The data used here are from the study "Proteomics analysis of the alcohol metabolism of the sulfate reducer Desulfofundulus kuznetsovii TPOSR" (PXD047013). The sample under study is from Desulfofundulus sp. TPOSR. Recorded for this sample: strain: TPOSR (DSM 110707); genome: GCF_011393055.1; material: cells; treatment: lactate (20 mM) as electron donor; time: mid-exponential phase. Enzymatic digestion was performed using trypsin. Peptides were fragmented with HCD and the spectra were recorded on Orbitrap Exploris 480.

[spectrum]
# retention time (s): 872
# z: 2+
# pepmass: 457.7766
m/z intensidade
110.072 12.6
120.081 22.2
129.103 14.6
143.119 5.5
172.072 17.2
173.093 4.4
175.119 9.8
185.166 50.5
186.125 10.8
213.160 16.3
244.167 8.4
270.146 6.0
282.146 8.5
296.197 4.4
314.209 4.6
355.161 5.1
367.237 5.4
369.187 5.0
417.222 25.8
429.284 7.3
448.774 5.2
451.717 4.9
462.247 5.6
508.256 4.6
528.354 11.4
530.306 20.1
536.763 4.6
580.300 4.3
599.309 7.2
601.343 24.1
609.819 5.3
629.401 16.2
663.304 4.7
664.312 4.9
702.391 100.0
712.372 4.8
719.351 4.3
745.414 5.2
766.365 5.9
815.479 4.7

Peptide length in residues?
9 residues.

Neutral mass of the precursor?
913.539 Da. Working: subtract the proton mass 1.00728 from the m/z, then multiply by 2.

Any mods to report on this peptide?
No, nothing to report.

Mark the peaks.
173.093: internal-TA
175.119: y1
185.166: a2
213.160: b2
296.197: b3-H2O
314.209: b3
367.237: b4-H2O
417.222: y4
448.774: precursor-H2O²⁺
530.306: y5
601.343: y6
702.391: y7
815.479: y8

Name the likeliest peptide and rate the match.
{"VITAIGGQR": "99%"}

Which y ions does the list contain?
y1, y4, y5, y6, y7 and y8.